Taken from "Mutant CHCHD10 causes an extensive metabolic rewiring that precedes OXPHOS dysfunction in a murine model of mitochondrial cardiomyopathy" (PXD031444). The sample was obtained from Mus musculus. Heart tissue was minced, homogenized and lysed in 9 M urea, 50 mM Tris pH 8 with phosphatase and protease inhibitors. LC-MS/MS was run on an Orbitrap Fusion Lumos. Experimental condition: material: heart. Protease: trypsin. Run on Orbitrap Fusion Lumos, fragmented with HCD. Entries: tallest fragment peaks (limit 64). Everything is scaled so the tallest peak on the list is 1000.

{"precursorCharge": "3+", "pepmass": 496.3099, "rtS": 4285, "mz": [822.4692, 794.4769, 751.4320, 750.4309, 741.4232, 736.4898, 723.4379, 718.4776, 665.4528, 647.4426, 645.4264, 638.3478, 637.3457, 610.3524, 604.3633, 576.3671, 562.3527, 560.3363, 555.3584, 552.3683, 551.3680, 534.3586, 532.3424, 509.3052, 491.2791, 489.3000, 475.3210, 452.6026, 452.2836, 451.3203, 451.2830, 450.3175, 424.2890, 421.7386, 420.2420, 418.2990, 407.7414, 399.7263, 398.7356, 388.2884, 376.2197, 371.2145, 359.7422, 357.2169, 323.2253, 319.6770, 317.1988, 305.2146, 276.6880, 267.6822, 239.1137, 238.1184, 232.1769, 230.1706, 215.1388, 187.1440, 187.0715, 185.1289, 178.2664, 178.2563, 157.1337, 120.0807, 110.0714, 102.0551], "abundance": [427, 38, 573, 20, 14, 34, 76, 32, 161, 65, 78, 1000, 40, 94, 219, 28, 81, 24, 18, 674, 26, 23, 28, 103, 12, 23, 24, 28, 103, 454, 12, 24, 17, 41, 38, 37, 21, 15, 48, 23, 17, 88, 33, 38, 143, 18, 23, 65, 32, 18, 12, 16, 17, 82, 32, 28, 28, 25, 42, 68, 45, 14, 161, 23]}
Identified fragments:
  451.3203 y1 +K[+304.2071]
  552.3683 y2 +T
  276.6880 y2²⁺
  665.4528 y3 +L
  736.4898 y4 +A
  452.2836 b1 +[+304.2071]-F
  509.3052 b2 +G
  638.3478 b3 +E
  751.4320 b4 +L
  822.4692 b5 +A
  534.3586 y2-H2O
  267.6822 y2-H2O²⁺
  647.4426 y3-H2O
  718.4776 y4-H2O
  359.7422 y4-H2O²⁺
  424.2890 a1
  610.3524 a3
  723.4379 a4
  794.4769 a5
  157.1337 LA-CO internal
  185.1289 LA internal
  187.0715 GE internal
  187.1440 LT-CO internal
  215.1388 LT internal
  102.0551 immonium E
  120.0807 immonium F
  305.2146 cleaved tag
Suggested sequence: [+304.2071]-FGELALTK[+304.2071] (99%)
Mods: a TMTpro tag on the N-terminus and a TMTpro tag on K8 | Molecular formula: C57[13C]14H117N11[15N]4O18 | Monoisotopic mass: 1485.9052 Da | Intensity explained: 72% | Order not fixed by the main ion series: none